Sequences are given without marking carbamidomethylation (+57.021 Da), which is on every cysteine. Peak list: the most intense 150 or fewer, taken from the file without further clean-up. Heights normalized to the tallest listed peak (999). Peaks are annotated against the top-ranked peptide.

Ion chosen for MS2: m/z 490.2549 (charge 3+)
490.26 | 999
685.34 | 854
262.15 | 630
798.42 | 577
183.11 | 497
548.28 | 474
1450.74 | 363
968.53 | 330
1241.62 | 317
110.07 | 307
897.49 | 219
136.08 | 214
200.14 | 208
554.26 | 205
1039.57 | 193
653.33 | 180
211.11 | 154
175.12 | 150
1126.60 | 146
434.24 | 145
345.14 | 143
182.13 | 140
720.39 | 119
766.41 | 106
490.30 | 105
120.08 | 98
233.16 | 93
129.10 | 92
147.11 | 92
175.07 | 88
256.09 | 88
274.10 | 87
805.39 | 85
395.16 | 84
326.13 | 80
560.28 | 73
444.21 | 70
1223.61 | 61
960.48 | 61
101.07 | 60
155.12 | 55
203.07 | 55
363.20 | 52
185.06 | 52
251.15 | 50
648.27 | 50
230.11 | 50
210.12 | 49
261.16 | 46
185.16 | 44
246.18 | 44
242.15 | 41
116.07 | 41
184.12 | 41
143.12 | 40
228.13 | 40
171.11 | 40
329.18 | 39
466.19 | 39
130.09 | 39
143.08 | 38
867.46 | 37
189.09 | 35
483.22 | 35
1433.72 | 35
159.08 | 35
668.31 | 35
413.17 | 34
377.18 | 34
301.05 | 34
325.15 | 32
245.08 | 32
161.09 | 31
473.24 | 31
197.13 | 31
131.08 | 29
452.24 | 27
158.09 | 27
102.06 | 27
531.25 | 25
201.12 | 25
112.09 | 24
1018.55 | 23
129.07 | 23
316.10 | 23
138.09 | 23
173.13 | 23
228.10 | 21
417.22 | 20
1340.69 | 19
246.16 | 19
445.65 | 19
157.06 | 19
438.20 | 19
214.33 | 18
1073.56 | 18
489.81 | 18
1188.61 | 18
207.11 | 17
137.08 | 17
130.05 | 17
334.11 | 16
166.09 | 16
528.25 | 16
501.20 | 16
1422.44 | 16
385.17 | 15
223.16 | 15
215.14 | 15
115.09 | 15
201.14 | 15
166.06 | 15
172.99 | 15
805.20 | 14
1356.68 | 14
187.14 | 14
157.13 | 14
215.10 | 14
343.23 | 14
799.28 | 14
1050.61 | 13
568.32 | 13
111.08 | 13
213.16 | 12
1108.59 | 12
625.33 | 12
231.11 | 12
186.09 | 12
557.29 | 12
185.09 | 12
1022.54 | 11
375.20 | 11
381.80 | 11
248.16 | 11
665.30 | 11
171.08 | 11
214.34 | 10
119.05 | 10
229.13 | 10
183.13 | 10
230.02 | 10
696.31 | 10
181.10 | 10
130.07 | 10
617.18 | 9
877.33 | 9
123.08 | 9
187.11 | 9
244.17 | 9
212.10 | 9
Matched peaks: 175.12 [y1 +R] | 363.20 [y3 +ST] | 434.24 [y4 +A] | 548.28 [y5 +N] | 685.34 [y6 +H] | 798.42 [y7 +L] | 897.49 [y8 +V] | 968.53 [y9 +A] | 1039.57 [y10 +A] | 1126.60 [y11 +S] | 1241.62 [y12 +D] | 1340.69 [y13 +V] | 228.13 [b2 +QV] | 158.09 [y1-NH3] | 531.25 [y5-NH3] | 668.31 [y6-NH3] | 1022.54 [y10-NH3] | 1108.59 [y11-H2O] | 1223.61 [y12-H2O] | 210.12 [b2-H2O] | 211.11 [b2-NH3] | 325.15 [b3-H2O] | 326.13 [b3-NH3] | 413.17 [b4-NH3] | 483.22 [b5-H2O] | 554.26 [b6-H2O] | 653.33 [b7-H2O] | 766.41 [b8-H2O] | 452.24 [b9-H2O++] | 101.07 [a1] | 200.14 [a2] | 115.09 [int. AA-CO] | 131.08 [int. SA-CO] | 143.08 [int. AA] | 143.12 [int. AV-CO] | 159.08 [int. SA] | 161.09 [int. ST-CO] | 171.08 [int. ST-H2O] | 171.11 [int. AV] | 175.07 [int. DS-CO] | 185.06 [int. DS-H2O] | 185.16 [int. VL-CO] | 186.09 [int. NA] | 187.11 [int. VD-CO] | 189.09 [int. ST] | 203.07 [int. DS] | 212.10 [int. SAA-H2O] | 213.16 [int. VL] | 215.10 [int. VD] | 223.16 [int. LH-CO] | 230.11 [int. SAA] | 242.15 [int. AAV] | 251.15 [int. LH] | 256.09 [int. DSA-H2O] | 274.10 [int. DSA] | 329.18 [int. SAAV] | 345.14 [int. DSAA] | 110.07 [imm(H)] | 112.09 [imm(R-NH3)] | 111.08 [imm(H) isotope] | 201.14 [a2 isotope]
Sequences that fit:
1) QVDSAAVLHNASTR: high
Theoretical neutral mass: 1467.7430 Da; Matched intensity: 54%; Bond coverage: 12 of 13; Precursor neutral mass: 1467.743 Da; Residues whose order the peaks leave open: S12-T13

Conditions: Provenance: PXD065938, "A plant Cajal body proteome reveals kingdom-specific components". Sample from Nicotiana benthamiana. Recorded for this sample: material: leaf; extract: streptavidin-enriched biotinylated proteins; treatment: biotin labelling; method: Q Exactive HF, top7; pooled peak list. The proteins had been digested by trypsin. Peaks come from MaxQuant's processed lists, in which most multiply charged fragments are given as 1+.